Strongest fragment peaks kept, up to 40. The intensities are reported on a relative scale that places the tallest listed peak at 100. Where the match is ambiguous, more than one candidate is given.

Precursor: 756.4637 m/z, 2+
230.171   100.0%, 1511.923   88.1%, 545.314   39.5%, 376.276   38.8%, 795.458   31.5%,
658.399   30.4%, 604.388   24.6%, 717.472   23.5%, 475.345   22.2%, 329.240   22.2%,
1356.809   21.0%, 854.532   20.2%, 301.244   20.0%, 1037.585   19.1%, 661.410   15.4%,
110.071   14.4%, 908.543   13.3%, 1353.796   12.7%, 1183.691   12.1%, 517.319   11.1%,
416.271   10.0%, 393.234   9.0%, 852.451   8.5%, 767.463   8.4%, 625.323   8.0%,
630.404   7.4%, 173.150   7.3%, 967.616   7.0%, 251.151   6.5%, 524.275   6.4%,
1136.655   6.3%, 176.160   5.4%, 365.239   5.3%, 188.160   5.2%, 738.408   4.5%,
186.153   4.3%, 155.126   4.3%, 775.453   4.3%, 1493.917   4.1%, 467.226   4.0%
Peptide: [TMT6plex]-VSELHLEVK[TMT6plex]
Posterior probability: 99%
Modified residues: a TMT 6/10/11-plex tag on the N-terminus and a TMT 6/10/11-plex tag on K9; Calculated mass: 1510.9125 Da; Mass error: +0.2 ppm; Backbone bonds with an ion: 8 of 8; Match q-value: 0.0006; Observed mass: 1510.913 Da; Order not fixed by the main ion series: none
Ion assignments:
376.28 → y1
475.35 → y2
604.39 → y3
717.47 → y4
854.53 → y5
967.62 → y6
1183.69 → y8
329.24 → b1
416.27 → b2
545.31 → b3
658.40 → b4
795.46 → b5
908.54 → b6
1037.59 → b7
1136.66 → b8
301.24 → a1
517.32 → a3
630.40 → a4
767.46 → a5
1511.92 → prec
251.15 → LH internal
467.23 → SELH internal
110.07 → immonium H
230.17 → cleaved tag

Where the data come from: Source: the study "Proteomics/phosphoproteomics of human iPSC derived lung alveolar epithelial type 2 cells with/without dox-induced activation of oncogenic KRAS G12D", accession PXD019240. The sample was sourced from Homo sapiens. Peptides were produced with trypsin as the protease. Acquired on Q Exactive HF-X. Peaks come from MaxQuant's processed lists, in which most multiply charged fragments are given as 1+.